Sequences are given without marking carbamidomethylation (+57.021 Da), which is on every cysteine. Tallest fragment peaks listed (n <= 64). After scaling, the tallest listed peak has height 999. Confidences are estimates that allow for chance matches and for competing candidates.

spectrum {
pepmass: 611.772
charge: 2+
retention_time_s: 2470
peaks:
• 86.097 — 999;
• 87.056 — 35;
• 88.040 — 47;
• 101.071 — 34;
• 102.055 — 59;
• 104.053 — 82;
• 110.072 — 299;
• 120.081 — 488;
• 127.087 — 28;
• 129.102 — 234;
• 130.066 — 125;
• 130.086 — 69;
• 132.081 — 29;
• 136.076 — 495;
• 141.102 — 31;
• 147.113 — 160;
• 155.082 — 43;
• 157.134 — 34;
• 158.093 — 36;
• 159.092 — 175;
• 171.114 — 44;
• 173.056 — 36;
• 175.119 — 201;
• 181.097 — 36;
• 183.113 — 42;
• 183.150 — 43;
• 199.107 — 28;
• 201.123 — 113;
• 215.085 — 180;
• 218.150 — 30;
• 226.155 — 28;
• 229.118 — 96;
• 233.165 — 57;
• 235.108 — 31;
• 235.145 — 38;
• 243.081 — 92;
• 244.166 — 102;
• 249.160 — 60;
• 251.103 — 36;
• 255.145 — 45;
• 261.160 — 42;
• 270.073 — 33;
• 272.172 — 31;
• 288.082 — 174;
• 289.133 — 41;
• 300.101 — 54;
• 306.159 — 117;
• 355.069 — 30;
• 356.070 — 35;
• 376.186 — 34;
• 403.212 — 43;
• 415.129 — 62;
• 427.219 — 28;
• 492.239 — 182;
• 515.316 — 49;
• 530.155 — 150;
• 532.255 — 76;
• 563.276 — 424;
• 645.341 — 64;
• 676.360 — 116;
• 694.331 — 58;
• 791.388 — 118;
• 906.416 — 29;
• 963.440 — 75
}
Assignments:
m/z 86.097: imm. L/I
m/z 563.276: y4+
m/z 175.119: y1+
m/z 492.239: y3+
m/z 159.092: imm. W
m/z 288.082: internal GDD
m/z 791.388: y6+
m/z 306.159: y2+
m/z 676.360: y5+
m/z 104.053: imm. M
m/z 963.440: y8+
m/z 88.040: imm. D
m/z 289.133: a3+
m/z 158.093: y1-NH3+
m/z 906.416: y7+
Call: CVGDDIAWMR
Match confidence: 99%
PTMs: only the fixed ones
Bonds covered: 8 of 9
Source protein: phosphoenolpyruvate carboxykinase (GTP) (M513_02015, A0A085MIT4)
Location: 340-349
Order not fixed by the main ion series: C1-V2

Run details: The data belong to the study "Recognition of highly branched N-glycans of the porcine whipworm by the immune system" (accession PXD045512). The sample was sourced from Trichuris suis. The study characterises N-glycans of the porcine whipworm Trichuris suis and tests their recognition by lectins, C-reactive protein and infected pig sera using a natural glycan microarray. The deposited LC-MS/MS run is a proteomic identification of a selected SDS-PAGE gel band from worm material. The proteins were cleaved with trypsin. Measurements were performed with Q Exactive as the instrument.